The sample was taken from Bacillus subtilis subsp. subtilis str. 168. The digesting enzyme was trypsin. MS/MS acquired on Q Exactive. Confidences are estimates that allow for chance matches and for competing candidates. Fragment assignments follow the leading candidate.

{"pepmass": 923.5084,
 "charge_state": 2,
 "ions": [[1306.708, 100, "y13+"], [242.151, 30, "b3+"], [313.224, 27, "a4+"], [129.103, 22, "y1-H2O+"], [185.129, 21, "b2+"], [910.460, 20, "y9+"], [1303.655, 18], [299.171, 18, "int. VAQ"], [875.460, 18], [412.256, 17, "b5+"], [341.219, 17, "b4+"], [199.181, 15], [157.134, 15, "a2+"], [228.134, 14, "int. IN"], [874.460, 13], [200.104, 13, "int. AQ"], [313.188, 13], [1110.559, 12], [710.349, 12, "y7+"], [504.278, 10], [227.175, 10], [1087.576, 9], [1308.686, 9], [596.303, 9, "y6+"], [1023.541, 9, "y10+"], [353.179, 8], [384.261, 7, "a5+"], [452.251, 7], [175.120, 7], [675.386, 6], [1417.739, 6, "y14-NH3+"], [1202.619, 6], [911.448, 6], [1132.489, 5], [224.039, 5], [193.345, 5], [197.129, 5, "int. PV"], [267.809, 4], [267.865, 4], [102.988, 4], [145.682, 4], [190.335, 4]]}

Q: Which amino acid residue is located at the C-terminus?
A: It is lysine (K).

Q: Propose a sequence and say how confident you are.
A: AIGVAQPVSISINTFGSGK (0.99)

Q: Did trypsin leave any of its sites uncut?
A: Zero missed sites.

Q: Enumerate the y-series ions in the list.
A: y6, y7, y9, y10 and y13.

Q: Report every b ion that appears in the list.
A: b2, b3, b4 and b5.